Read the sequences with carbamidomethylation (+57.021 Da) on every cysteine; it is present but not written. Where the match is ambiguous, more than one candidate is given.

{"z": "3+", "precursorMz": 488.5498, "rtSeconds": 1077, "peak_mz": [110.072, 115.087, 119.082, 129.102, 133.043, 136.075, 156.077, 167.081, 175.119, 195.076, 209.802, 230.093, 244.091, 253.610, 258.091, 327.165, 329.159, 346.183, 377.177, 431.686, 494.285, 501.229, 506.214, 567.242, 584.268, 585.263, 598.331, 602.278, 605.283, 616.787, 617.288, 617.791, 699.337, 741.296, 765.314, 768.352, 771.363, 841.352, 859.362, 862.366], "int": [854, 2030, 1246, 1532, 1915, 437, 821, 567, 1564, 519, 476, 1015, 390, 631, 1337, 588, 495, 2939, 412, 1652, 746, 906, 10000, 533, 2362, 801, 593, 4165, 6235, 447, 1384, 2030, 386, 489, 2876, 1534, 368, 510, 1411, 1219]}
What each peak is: y4 (506.214); y5 (605.283); b5 (602.278); y3 (346.183); y6 (765.314); b5-H2O (584.268); imm. C(cam) (133.043); y7^2+ (431.686); y1 (175.119); b7 (859.362); int(PC) (258.091); y7 (862.366); b4 (501.229); y4^2+ (253.610); b7-H2O (841.352); y3-NH3 (329.159); int(NE) (244.091); b6 (699.337)
Match: KNEETPCVCGNR
Certainty: firm, 99%
Modifications: only the fixed ones
Chemical formula: C56H94N20O22S2
Precursor mass error: -1.2 ppm
Intensity explained: 68%
Cleavages seen: 7 of 11
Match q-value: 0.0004
Stretches of unproven order: K1-E4, G10-N11

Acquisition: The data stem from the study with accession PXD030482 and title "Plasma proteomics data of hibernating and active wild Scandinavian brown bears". The origin of the sample is Ursus arctos arctos. Sample details: material: blood plasma (EDTA); extract: 50K MWCO filter permeate. Proteins were subjected to digestion with trypsin. The peptide ions were fragmented by HCD; the mass spectrometer was Q Exactive HF.